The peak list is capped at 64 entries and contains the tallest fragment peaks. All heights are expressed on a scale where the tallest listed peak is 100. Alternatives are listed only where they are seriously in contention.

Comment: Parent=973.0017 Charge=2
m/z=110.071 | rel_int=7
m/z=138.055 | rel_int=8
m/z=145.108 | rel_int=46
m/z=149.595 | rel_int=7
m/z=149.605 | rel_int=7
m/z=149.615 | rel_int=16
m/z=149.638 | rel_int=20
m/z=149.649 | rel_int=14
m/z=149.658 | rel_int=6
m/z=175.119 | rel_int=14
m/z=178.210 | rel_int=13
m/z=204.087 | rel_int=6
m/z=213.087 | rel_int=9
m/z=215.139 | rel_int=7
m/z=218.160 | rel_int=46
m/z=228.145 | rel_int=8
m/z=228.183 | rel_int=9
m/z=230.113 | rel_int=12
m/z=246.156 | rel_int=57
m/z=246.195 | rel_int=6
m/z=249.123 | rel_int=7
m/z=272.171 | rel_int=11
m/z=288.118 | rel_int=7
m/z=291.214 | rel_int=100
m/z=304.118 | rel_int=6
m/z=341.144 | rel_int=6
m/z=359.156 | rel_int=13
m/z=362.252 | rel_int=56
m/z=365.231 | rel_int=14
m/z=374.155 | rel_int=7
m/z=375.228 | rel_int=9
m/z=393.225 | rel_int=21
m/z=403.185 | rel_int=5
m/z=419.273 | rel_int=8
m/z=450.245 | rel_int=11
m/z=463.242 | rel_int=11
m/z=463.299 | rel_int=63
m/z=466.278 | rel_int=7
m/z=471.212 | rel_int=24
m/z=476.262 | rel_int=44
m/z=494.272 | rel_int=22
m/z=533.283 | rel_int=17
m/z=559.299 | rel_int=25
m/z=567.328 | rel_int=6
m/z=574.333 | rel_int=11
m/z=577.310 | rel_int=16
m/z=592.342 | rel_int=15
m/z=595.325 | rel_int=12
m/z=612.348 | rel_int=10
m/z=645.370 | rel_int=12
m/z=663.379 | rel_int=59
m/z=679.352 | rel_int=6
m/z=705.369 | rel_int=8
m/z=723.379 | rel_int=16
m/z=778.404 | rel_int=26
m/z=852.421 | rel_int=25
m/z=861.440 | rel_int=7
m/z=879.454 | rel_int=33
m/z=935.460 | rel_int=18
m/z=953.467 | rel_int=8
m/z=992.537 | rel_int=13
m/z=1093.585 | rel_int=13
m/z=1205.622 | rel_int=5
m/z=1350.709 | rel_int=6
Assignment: (+144.10)-TFTTQETITN(+0.98)AETAK(+144.10)
Confidence: 99%
Molecular formula: C78[13C]6H137N19[15N]2O31 | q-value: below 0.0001
Marked peaks: 145.11 = intact tag | 215.14 = TI internal | 218.16 = a1 | 230.11 = TQ internal | 246.16 = b1 | 249.12 = FT internal | 288.12 = TN(+0.98)A internal | 291.21 = y1 | 341.14 = TQE-H2O internal | 359.16 = TQE internal | 362.25 = y2 | 365.23 = a2 | 393.23 = b2 | 463.30 = y3 | 466.28 = a3 | 476.26 = b3-H2O | 494.27 = b3 | 567.33 = a4 | 574.33 = y4-H2O | 577.31 = b4-H2O | 592.34 = y4 | 595.33 = b4 | 645.37 = y5-H2O | 663.38 = y5 | 705.37 = b5-H2O | 723.38 = b5 | 778.40 = y6 | 852.42 = b6 | 861.44 = y7-H2O | 879.45 = y7 | 935.46 = b7-H2O | 953.47 = b7 | 992.54 = y8 | 1093.59 = y9

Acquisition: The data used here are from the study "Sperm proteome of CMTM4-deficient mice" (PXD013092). Sample from Mus musculus. The sample: material: sperm; itraq mix: Cmtm4 knockout and wild type. Digested with trypsin. MS/MS acquired on Q Exactive.